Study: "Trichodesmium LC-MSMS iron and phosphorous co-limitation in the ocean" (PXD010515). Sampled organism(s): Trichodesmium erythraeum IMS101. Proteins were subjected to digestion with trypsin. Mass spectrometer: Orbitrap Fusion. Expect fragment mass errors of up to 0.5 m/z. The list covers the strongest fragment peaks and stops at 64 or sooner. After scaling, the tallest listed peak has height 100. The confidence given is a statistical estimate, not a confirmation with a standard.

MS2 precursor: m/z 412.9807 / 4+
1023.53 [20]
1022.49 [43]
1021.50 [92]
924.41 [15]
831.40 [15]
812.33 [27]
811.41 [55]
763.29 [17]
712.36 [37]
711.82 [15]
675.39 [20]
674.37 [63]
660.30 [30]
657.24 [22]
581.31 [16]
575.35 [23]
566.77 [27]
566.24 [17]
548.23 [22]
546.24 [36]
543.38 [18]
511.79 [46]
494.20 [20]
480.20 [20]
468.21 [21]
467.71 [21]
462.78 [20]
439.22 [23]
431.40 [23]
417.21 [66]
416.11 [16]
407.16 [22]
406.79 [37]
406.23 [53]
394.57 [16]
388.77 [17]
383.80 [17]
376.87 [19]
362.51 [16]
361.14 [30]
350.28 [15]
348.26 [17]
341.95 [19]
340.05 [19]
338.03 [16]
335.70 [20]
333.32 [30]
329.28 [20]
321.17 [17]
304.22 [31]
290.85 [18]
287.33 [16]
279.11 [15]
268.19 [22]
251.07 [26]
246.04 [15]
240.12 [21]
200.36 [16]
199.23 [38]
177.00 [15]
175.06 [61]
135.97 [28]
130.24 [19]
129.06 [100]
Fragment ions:
* 175.06 = y1
* 304.22 = y2
* 417.21 = y3
* 546.24 = y4
* 674.37 = y5
* 811.41 = y6
* 406.23 = y6²⁺
* 924.41 = y7
* 462.78 = y7²⁺
* 1021.50 = y8
* 575.35 = y9²⁺
* 712.36 = y12²⁺
* 657.24 = y5-NH3
* 543.38 = b10-H2O²⁺
* 199.23 = a2
* 675.39 = y5 iso1
* 812.33 = y6 iso1
* 1022.49 = y8 iso1
Interpretation: LLSGEKPLHQELER [0.99]
Modifications: none
Chemical formula: C72H121N21O23
Cleavages seen: 10 of 13
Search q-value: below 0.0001
Organism: Trichodesmium erythraeum
Residues the ladder does not order: S3-E5